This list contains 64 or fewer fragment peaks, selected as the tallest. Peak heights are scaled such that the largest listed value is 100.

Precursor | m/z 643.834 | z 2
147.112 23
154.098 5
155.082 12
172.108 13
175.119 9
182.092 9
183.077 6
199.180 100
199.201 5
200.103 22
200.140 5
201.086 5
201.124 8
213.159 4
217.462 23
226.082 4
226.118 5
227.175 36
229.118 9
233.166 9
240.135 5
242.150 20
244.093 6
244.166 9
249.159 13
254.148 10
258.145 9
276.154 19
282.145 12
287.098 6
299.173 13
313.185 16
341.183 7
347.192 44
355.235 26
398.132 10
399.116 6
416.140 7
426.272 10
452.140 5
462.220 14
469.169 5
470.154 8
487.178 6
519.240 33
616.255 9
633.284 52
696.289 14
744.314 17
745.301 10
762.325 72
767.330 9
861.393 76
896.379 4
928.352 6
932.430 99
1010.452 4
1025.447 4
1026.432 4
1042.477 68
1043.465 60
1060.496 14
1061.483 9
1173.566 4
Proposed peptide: LLQAVENGDAEK [99%]
Chemical formula: C54H91N15O21; Monoisotopic mass: 1285.6514 Da; Bonds covered: 11 of 11; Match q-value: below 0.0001; Observed mass: 1285.653 Da; Order not fixed by the main ion series: none
Annotated peaks: {"147.112": "y1", "172.108": "int. QA-CO", "183.077": "int. AE-H2O", "199.180": "a2", "200.103": "int. QA", "201.086": "int. AE", "201.124": "int. VE-CO", "226.082": "int. EN-H2O", "227.175": "b2", "229.118": "int. VE", "242.150": "int. LQ", "244.093": "int. EN", "258.145": "y2-H2O", "276.154": "y2", "287.098": "int. NGD", "299.173": "int. QAV", "313.185": "int. LQA", "347.192": "y3", "355.235": "b3", "416.140": "int. ENGD", "426.272": "b4", "462.220": "y4", "519.240": "y5", "616.255": "y6-NH3", "633.284": "y6", "744.314": "y7-H2O", "745.301": "y7-NH3", "762.325": "y7", "861.393": "y8", "932.430": "y9", "1042.477": "y10-H2O", "1043.465": "y10-NH3", "1060.496": "y10", "1173.566": "y11"}

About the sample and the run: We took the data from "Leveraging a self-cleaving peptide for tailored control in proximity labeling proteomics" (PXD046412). The sample material stems from Homo sapiens. Proteins were cut into peptides with trypsin. For these measurements the instrument was Q Exactive HF. Where isotope peaks gave a fragment's charge, it was converted to its singly charged m/z.